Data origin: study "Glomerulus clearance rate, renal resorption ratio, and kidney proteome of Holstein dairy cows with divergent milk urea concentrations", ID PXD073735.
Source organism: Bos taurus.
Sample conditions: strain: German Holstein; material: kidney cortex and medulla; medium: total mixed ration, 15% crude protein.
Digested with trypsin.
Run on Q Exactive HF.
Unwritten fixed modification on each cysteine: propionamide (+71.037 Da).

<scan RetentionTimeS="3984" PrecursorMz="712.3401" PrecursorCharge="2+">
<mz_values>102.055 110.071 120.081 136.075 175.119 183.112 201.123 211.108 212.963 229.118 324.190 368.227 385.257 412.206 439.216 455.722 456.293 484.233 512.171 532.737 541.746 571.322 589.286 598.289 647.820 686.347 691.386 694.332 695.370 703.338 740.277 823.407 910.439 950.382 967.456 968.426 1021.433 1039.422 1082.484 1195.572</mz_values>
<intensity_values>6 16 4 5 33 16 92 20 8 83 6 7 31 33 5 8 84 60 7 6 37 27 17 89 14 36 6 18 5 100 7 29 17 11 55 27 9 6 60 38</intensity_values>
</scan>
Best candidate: EVLDGSHDDAPLR
Confidence: 99%
Modified residues: none | Elemental formula: C59H94N18O23 | Matched intensity: 90% | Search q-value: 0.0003 | Precursor neutral mass: 1422.666 Da | Cleavage: one end was not made by the enzyme
Identified fragments:
| m/z | ion |
|---|---|
| 102.055 | a1 |
| 110.071 | immonium H |
| 175.119 | y1 |
| 201.123 | a2 |
| 211.108 | b2-H2O |
| 229.118 | b2 |
| 324.190 | b3-H2O |
| 368.227 | y3-NH3 |
| 385.257 | y3 |
| 412.206 | y7 2+ |
| 439.216 | b4-H2O |
| 455.722 | y8 2+ |
| 456.293 | y4 |
| 484.233 | y9 2+ |
| 532.737 | y10-H2O 2+ |
| 541.746 | y10 2+ |
| 571.322 | y5 |
| 589.286 | y11-H2O 2+ |
| 598.289 | y11 2+ |
| 647.820 | y12 2+ |
| 686.347 | y6 |
| 703.338 | p-H2O 2+ |
| 823.407 | y7 |
| 910.439 | y8 |
| 950.382 | b9-H2O |
| 967.456 | y9 |
| 1082.484 | y10 |
| 1195.572 | y11 |